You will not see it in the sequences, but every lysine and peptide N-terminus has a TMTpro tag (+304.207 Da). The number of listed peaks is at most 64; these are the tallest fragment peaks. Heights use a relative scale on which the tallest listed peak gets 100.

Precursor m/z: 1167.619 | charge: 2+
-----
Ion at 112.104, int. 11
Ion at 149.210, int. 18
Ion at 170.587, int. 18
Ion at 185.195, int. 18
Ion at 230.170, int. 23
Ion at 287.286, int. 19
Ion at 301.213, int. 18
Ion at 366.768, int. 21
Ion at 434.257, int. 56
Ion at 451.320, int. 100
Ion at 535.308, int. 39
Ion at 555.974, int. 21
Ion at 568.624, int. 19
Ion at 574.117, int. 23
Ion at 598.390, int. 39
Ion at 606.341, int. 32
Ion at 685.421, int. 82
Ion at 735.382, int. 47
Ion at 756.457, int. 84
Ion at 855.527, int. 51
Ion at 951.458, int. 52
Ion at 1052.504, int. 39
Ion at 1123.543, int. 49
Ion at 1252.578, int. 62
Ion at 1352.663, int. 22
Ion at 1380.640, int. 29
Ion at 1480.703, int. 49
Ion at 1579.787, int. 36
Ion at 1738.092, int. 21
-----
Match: ETAETDTAEQVVASFK (prob. 0.99)
Modifications: only the fixed ones; Elemental formula: C89[13C]14H166N20[15N]4O36; Cleavages seen: 14 of 15; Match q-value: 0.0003; Protein match: Alpha-actinin-3 (Actn3, O88990); Protein positions: 827-842; Taxon: Mus musculus; Neutral mass: 2333.223 Da
Fragment assignments:
  451.320 y1
  598.390 y2
  685.421 y3
  756.457 y4
  855.527 y5
  434.257 b1
  535.308 b2
  606.341 b3
  735.382 b4
  951.458 b6
  1052.504 b7
  1123.543 b8
  1252.578 b9
  1380.640 b10

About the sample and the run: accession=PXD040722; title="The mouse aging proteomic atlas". The analysed material came from Mus musculus. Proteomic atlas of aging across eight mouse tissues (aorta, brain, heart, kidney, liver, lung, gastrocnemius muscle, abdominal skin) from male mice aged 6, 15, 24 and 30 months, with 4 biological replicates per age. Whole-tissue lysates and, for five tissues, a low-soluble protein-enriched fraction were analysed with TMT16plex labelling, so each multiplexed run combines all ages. Conditions of this sample: strain: C57BL/6J; genotype: wild type; mixed in run: ages 6, 15, 24 and 30 months. The protease here was trypsin. Instrument: Orbitrap Fusion Lumos.